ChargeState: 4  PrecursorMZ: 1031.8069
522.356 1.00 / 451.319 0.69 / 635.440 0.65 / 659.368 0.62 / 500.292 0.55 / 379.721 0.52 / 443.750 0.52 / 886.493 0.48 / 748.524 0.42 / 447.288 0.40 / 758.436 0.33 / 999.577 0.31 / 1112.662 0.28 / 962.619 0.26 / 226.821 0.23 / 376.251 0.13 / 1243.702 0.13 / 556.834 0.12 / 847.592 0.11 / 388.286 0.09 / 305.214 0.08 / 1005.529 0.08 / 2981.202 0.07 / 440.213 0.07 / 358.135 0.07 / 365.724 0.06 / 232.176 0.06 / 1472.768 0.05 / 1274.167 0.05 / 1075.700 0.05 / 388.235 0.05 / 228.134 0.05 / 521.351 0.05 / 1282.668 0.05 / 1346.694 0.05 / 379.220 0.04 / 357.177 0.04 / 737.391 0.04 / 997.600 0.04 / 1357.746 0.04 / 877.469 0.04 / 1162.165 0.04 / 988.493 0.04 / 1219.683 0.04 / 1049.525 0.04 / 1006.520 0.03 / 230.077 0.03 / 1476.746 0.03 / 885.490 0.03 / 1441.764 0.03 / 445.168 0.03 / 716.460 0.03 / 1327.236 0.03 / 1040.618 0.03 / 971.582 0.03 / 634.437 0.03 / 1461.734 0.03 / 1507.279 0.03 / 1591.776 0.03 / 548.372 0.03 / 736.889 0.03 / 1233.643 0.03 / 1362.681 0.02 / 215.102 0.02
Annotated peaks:
y1+ +K(+304.21)	451.319
y2+ +A	522.356
y3+ +L	635.440
y4+ +L	748.524
y5+ +V	847.592
y6+ +D	962.619
y7+ +I	1075.700
y13++	1040.618
y15++ +DQ	1162.165
b1+ +(+304.21)-A	376.251
b2+ +A	447.288
b4+ +PD	659.368
b5+ +V	758.436
b6+ +Q	886.493
b7+ +L	999.577
b8+ +L	1112.662
b9+ +M	1243.702
b10+ +N	1357.746
b11+ +D	1472.768
b18++	1282.668
b19++ +Q	1346.694
a7+	971.582
internal DV	215.102
internal VQ	228.134
internal ND	230.077
internal DQI	357.177
internal QND	358.135
internal PDVQ	440.213
internal NDSQ	445.168
intact tag	305.214
Proposed peptide: (+304.21)-AAPDVQLLMNDSQNDQSK(+304.21)QNDQIDVLLAK(+304.21), near certain, 99%
Formula: C158[13C]21H298N42[15N]6O59S
Calculated monoisotopic mass: 4123.2041 Da
Precursor error: -1.4 ppm
Explained intensity: 68%
Bond coverage: 21 of 28
Residues whose order the peaks leave open: P3-D4, S12-N14, D15-Q16, S17-K18, N20-Q22

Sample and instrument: Proteins were proteolysed with trypsin. The instrument was Orbitrap Fusion Lumos.